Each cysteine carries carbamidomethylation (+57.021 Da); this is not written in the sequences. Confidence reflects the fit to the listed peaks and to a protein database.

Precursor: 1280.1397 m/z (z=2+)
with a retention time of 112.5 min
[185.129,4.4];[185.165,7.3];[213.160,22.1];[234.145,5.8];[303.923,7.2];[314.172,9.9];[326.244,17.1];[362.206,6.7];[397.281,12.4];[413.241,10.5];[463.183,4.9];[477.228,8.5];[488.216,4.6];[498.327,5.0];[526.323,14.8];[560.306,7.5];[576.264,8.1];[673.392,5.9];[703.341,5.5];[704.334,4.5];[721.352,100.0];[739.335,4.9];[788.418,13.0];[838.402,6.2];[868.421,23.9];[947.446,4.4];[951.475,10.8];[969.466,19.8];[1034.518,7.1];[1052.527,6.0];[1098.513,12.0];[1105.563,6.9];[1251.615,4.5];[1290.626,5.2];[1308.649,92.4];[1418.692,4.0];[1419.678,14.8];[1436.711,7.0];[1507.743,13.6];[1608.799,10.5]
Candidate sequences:
  VILAEFDYTAQPLETFPFDQSK (99%)
Modifications: none; Formula: C120H175N25O37; Calculated mass: 2558.2581 Da; Precursor mass error: +2.6 ppm; Backbone bonds with an ion: 17 of 21; Protein match: Sulfide:quinone oxidoreductase, mitochondrial (Sqor, Q9R112); Observed mass: 2558.265 Da; Order taken from the database: V1-I2, P12-L13, P17-F18, S21-K22
Explained peaks:
| m/z | ion |
|---|---|
| 185.129 | internal LA |
| 185.165 | a2 |
| 213.160 | b2 |
| 234.145 | y2 |
| 314.172 | internal LAE |
| 326.244 | b3 |
| 362.206 | y3 |
| 397.281 | b4 |
| 463.183 | internal AEFD |
| 477.228 | y4 |
| 488.216 | internal PFDQ |
| 498.327 | a5 |
| 526.323 | b5 |
| 673.392 | b6 |
| 703.341 | y6-H2O |
| 721.352 | y6 |
| 788.418 | b7 |
| 868.421 | y7 |
| 951.475 | b8 |
| 969.466 | y8 |
| 1034.518 | b9-H2O |
| 1052.527 | b9 |
| 1098.513 | y9 |
| 1105.563 | b10-H2O |
| 1251.615 | b11 |
| 1290.626 | y11-H2O |
| 1308.649 | y11 |
| 1418.692 | y12-H2O |
| 1419.678 | y12-NH3 |
| 1436.711 | y12 |
| 1507.743 | y13 |
| 1608.799 | y14 |

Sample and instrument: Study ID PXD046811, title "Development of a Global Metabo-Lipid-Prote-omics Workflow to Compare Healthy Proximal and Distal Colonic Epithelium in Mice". The specimen is from Mus musculus. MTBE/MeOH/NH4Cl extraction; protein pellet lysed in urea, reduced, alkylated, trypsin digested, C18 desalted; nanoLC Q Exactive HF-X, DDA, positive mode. Sample details: genotype: wild type; health: healthy. The protease here was trypsin. Measured on Q Exactive HF-X (HCD).